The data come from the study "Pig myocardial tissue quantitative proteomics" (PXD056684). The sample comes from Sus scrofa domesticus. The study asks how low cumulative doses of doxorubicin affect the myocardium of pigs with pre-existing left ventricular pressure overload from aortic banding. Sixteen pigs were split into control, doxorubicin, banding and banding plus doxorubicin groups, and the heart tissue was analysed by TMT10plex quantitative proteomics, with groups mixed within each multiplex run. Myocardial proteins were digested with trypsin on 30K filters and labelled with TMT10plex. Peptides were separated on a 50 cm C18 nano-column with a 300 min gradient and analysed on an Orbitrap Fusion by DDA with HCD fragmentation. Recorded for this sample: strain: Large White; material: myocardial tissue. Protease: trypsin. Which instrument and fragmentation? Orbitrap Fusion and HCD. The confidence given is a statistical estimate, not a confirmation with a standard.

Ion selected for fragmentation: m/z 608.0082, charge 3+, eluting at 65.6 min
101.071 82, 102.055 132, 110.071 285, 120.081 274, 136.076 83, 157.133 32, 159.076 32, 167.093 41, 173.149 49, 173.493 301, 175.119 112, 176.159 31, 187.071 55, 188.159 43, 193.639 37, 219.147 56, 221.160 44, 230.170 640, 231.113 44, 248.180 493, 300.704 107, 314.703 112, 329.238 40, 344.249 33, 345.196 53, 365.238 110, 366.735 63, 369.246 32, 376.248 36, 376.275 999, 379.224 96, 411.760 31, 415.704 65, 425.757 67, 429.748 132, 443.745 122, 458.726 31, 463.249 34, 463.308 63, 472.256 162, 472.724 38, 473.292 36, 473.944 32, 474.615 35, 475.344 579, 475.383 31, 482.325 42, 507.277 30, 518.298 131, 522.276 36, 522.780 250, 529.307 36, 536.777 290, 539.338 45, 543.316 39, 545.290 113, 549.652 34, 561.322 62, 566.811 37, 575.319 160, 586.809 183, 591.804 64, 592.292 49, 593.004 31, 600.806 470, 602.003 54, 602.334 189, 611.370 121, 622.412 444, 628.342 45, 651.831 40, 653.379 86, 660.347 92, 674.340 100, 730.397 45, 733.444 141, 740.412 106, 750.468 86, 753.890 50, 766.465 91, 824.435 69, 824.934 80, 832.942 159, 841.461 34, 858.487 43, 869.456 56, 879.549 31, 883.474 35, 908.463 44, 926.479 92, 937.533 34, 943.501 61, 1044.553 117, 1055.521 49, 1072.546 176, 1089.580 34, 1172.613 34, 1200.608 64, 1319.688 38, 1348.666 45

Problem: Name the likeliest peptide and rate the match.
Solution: [+229.1629]-RLEEEGEQFVK[+229.1629]
P(correct): 99%
Other candidates: -

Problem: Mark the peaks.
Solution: 101.071 -> imm. Q; 102.055 -> imm. E; 120.081 -> imm. F; 159.076 -> internal-EG-CO; 187.071 -> internal-EG; 193.639 -> b1^2; 230.170 -> cleaved tag; 314.703 -> b3^2; 376.275 -> y1; 379.224 -> b4^2; 443.745 -> b5^2; 463.249 -> b6-H2O^2; 472.256 -> b6^2; 475.344 -> y2; 482.325 -> b2-NH3; 536.777 -> b7^2; 591.804 -> b8-H2O^2; 592.292 -> b8-NH3^2; 600.806 -> b8^2; 602.003 -> parent-H2O^3; 602.334 -> parent-NH3^3; 611.370 -> b3-NH3; 622.412 -> y3; 674.340 -> b9^2; 733.444 -> y4-NH3; 740.412 -> b4-NH3; 750.468 -> y4; 869.456 -> b5-NH3; 926.479 -> b6-NH3; 943.501 -> b6; 1044.553 -> a7; 1055.521 -> b7-NH3; 1072.546 -> b7; 1172.613 -> a8; 1200.608 -> b8

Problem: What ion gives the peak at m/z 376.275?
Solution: Peak m/z 376.275 -> y1: the last residue (K), charge 1+.

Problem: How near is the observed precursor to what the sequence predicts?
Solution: Expected m/z 608.0085; deviation -0.6 ppm.

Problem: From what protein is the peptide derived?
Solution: Podocan (PODN, A0A8D1Y9A2), residues 437 to 447; it is shared, with other genes numbering 18.